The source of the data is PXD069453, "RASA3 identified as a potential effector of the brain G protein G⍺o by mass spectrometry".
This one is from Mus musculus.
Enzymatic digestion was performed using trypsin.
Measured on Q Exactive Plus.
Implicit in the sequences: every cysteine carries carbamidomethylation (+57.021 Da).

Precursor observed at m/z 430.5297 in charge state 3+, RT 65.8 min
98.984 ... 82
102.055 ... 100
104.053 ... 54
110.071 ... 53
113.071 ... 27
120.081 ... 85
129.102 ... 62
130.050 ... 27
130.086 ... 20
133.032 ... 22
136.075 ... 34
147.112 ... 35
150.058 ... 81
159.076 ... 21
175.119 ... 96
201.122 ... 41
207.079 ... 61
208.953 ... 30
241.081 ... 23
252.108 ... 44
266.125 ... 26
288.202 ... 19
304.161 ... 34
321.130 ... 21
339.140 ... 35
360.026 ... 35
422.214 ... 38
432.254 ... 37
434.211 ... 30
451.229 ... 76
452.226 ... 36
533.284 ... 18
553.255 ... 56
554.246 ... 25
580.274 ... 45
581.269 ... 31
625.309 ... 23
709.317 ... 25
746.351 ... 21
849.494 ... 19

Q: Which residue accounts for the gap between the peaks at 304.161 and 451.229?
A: Gap: 147.068 | Match: phenylalanine (F) | Residue mass: 147.068

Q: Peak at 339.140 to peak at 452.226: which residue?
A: A gap of 113.086 fits leucine or isoleucine (L/I), residue mass 113.084.

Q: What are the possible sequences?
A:
1) NHSLEEEFER (confidence 99%)

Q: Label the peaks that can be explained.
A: 175.119 = y1; 304.161 = y2; 451.229 = y3; 580.274 = y4; 709.317 = y5; 252.108 = b2; 339.140 = b3; 452.226 = b4; 581.269 = b5; 321.130 = b3-H2O; 434.211 = b4-H2O; 102.055 = Imm-E; 110.071 = Imm-H; 120.081 = Imm-F